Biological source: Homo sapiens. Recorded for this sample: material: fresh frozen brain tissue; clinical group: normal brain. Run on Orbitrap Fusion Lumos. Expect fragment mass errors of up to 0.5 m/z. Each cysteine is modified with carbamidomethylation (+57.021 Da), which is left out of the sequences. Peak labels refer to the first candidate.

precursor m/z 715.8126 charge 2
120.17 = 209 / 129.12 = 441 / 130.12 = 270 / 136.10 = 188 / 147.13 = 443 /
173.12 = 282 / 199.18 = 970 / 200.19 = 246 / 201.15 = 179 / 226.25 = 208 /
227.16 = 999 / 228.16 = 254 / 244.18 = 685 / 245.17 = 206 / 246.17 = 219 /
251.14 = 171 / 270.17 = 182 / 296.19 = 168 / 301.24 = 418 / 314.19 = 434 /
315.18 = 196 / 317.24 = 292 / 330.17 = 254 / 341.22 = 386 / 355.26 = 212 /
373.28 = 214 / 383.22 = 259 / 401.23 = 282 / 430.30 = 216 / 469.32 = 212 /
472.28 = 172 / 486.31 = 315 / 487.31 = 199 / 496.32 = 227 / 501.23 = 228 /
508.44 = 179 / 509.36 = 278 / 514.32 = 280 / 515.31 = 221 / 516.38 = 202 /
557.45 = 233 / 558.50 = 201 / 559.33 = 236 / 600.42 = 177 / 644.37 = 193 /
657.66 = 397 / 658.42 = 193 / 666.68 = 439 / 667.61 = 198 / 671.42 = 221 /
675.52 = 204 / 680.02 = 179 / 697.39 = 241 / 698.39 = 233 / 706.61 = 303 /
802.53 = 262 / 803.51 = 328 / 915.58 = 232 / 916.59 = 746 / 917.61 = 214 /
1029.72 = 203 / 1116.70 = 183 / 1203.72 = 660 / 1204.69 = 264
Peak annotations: 147.13 [y1+], 514.32 [y4+], 244.18 [b2+], 301.24 [b3+], 803.51 [b9+], 129.12 [y1-H2O+], 226.25 [b2-H2O+], 227.16 [b2-NH3+], 666.68 [precursor-H3PO4++], 706.61 [precursor-H2O++]
Best match: KDGSASGLSNT(ph)DAK - 70%; KDGSASGLS(ph)NTDAK - 10%; KDGS(ph)ASGLSNTDAK - 10%; KDGSAS(ph)GLSNTDAK - 5%
The peaks do not settle the modification site.
Precursor neutral mass: 1429.611 Da